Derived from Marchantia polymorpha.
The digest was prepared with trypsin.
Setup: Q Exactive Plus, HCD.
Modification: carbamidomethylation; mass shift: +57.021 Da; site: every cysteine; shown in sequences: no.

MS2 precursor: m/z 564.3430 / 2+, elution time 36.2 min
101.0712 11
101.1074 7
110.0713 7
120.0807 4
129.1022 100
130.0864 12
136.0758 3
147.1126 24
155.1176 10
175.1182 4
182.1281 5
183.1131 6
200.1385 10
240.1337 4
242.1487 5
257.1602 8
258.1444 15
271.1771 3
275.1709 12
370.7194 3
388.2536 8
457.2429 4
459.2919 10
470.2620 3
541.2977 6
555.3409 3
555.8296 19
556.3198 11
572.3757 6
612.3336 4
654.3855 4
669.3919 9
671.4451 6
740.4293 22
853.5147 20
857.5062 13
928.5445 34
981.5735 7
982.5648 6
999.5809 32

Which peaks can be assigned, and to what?
ion	m/z
y1	147.1126
y2	275.1709
y3	388.2536
y4	459.2919
y5	572.3757
y6	671.4451
y8	857.5062
y9	928.5445
y10	999.5809
b2	200.1385
b3	271.1771
b5	457.2429
b7	669.3919
b8	740.4293
b8^2+	370.7194
b9	853.5147
b10	981.5735
y1-H2O	129.1022
y1-NH3	130.0864
y2-H2O	257.1602
y2-NH3	258.1444
y10-NH3	982.5648
b2-H2O	182.1281
b2-NH3	183.1131
a1	101.1074
prec-H2O^2+	555.3409
prec-NH3^2+	555.8296
int(LQ)	242.1487
immonium Q	101.0712

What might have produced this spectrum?
* KAAGEVLALQK, 0.99

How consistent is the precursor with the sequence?
The calculated m/z is 564.3428, so the error is +0.4 ppm.

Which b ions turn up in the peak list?
b2, b3, b5, b7, b8, b9 and b10.